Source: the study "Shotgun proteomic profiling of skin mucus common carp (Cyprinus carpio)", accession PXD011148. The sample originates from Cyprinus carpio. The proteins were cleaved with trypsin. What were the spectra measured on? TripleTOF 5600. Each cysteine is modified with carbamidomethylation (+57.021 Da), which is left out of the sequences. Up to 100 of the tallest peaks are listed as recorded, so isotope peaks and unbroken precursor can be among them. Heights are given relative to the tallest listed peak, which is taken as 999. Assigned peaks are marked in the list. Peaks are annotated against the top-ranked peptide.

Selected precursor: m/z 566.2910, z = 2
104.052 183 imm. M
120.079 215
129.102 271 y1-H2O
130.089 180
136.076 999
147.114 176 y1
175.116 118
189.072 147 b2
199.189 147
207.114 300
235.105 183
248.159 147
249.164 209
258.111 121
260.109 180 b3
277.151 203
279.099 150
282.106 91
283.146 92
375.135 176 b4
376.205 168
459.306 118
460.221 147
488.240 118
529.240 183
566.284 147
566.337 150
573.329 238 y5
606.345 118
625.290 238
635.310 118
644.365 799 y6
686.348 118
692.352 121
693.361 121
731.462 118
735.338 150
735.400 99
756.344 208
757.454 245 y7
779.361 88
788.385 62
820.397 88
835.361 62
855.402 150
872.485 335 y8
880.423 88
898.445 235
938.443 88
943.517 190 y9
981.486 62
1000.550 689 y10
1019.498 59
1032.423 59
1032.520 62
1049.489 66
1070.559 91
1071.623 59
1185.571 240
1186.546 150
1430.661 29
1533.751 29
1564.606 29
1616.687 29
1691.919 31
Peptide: MGADIANQALK (0.90)
Modified residues: none
Calculated mass: 1130.5754 Da
Precursor error: -7.0 ppm
Explained intensity: 33%
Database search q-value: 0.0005
Order not shown by the fragments: N7-L10